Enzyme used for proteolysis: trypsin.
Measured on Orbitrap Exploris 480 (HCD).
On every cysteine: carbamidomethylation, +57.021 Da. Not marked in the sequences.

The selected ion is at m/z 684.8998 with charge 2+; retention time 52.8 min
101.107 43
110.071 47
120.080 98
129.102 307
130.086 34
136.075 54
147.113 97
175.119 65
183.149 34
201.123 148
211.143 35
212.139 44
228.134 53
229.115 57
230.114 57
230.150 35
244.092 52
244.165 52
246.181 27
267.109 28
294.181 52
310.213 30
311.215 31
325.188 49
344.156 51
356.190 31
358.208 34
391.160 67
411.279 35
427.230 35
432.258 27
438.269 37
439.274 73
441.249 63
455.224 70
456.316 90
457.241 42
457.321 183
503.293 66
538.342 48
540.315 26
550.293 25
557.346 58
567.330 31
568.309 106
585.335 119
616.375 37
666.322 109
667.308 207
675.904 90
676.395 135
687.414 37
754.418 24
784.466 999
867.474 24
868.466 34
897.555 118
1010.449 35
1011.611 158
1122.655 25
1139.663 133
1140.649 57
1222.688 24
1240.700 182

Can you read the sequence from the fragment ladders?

Charge 2+ and m/z 684.8998 put the neutral mass of the precursor at 1367.785 Da.

We read the y series from the C-terminus, starting from water plus a proton (19.018):
y1 175.119: +156.101 = R
y ion 432.258: +257.139 = a gap that could be E + K, or R + T
y ion 503.293: +71.035 = A
y ion 616.375: +113.082 = L/I
y ion 687.414: +71.039 = A
y ion 784.466: +97.052 = P
y ion 897.555: +113.089 = L/I
y ion 1240.700: +343.145 = a gap (residues unknown)
From the end of the y ladder to the whole peptide (MH+): 128.09 = K

b series, N-terminal end first, starting from the mass of a proton (1.007):
b2 230.150: +229.143 = a gap that could be K + T
b3 358.208: +128.058 = Q
b5 585.335: +227.127 = a gap that could be A + R, or L/I + N, or Q + V

Between the cleavages of b 230.150 and y 1240.700, by the precursor mass: 101.05 = T
Between the cleavages of b 358.208 and y 897.555, by the precursor mass: 114.04 = N

These steps get as far as KTQNLPALA[257.139 Da]R, leaving the gaps open. L = Leu or Ile.

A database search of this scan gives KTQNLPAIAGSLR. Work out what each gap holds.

257.139 Da is GSL, whose residues add up to 257.138.
The peptide's calculated mass is 1367.788 Da.

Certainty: 99%
Ion assignments:
m/z 175.12: y1
m/z 432.26: y4
m/z 503.29: y5
m/z 616.38: y6
m/z 687.41: y7
m/z 784.47: y8
m/z 897.56: y9
m/z 1240.70: y12
m/z 230.15: b2
m/z 358.21: b3
m/z 585.34: b5
m/z 1222.69: y12-H2O
m/z 212.14: b2-H2O
m/z 455.22: b4-NH3
m/z 567.33: b5-H2O
m/z 568.31: b5-NH3
m/z 101.11: a1
m/z 183.15: internal LP-CO
m/z 201.12: internal SL
m/z 211.14: internal LP
m/z 228.13: internal NL
m/z 230.11: internal TQ
m/z 325.19: internal NLP
m/z 344.16: internal TQN
m/z 356.19: internal QNL
m/z 457.24: internal TQNL